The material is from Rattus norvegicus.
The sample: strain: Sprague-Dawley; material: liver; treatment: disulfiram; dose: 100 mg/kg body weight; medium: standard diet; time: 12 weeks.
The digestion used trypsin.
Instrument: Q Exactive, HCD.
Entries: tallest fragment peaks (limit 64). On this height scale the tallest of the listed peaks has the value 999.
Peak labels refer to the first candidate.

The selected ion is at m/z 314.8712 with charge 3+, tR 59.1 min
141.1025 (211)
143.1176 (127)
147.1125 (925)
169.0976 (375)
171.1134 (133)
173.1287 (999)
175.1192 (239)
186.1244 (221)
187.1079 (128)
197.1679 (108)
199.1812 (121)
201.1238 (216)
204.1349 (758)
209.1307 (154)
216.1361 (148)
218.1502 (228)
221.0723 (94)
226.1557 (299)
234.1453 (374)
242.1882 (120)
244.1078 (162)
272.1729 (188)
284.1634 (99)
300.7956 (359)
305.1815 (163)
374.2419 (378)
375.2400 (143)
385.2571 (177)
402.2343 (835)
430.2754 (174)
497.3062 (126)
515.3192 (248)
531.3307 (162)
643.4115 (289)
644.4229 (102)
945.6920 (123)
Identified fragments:
147.1125	y1
234.1453	y2
305.1815	y3
402.2343	y4
515.3192	y5
643.4115	y6
187.1079	b2
216.1361	y2-H2O
497.3062	y5-H2O
169.0976	b2-H2O
Proposed peptide: VSIKIPASK [near certain, 99%]
Chemical formula: C43H79N11O12
Calculated monoisotopic mass: 941.5910 Da
Error: +0.9 ppm
Explained intensity: 37%
From protein: Complement C3 (C3, A6KQR3)
Position in protein: 87-95
Species: Rattus norvegicus
Precursor neutral mass: 941.592 Da